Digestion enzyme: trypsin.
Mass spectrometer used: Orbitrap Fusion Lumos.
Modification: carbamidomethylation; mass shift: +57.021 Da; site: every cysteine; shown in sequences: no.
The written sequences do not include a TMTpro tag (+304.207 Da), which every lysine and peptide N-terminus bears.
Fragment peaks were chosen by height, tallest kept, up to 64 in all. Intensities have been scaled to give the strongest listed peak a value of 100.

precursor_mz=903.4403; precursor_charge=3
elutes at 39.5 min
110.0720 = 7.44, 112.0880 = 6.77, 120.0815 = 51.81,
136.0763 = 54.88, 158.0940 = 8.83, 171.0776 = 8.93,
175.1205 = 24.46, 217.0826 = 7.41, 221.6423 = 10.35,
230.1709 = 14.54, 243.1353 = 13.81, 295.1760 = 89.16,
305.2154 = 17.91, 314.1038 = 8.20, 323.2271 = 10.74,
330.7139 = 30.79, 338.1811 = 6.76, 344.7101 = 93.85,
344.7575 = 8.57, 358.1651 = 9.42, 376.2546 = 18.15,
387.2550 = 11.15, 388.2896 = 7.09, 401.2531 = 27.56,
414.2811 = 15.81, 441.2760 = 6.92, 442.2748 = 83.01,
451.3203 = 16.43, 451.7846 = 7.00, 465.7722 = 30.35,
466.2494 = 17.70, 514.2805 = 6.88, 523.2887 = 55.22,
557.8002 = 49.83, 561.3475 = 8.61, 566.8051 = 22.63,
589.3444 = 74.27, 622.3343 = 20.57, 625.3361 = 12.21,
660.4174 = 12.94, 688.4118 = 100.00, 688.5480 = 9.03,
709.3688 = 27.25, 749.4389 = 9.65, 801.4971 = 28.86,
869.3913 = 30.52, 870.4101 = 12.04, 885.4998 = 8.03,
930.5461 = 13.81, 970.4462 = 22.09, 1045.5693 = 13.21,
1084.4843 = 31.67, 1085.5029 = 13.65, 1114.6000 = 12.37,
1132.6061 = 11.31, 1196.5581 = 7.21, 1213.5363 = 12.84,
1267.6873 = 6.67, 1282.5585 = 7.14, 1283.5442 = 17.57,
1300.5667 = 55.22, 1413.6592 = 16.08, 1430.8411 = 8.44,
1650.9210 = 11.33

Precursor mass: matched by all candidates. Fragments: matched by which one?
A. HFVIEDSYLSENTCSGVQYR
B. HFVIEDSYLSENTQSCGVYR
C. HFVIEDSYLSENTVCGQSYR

Option A, HFVIEDSYLSENTCSGVQYR.

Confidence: very strong
Marked peaks:
688.4118: b3+
344.7101: b3++
295.1760: b2++
442.2748: b1+
589.3444: b2+
523.2887: b6++
1300.5667: y11+
136.0763: immonium Y
120.0815: immonium F
557.8002: b7-H2O++
1084.4843: y9+
869.3913: y7+
465.7722: b5++
801.4971: b4+
401.2531: b4++
709.3688: y6+
175.1205: y1+
566.8051: b7++
970.4462: y8+
622.3343: y5+
305.2154: whole tag
466.2494: y3+
1283.5442: y11-NH3+
1413.6592: y12+
414.2811: a1+
243.1353: int IE
930.5461: b5+
1045.5693: b6+
660.4174: a3+
1213.5363: y10+
1114.6000: b7-H2O+
1132.6061: b7+
221.6423: b1++
358.1651: int IED
158.0940: y1-NH3+
561.3475: a2+
110.0720: immonium H
217.0826: int SE
1282.5585: y11-H2O+
514.2805: b6-H2O++
112.0880: immonium R-NH3
338.1811: y2+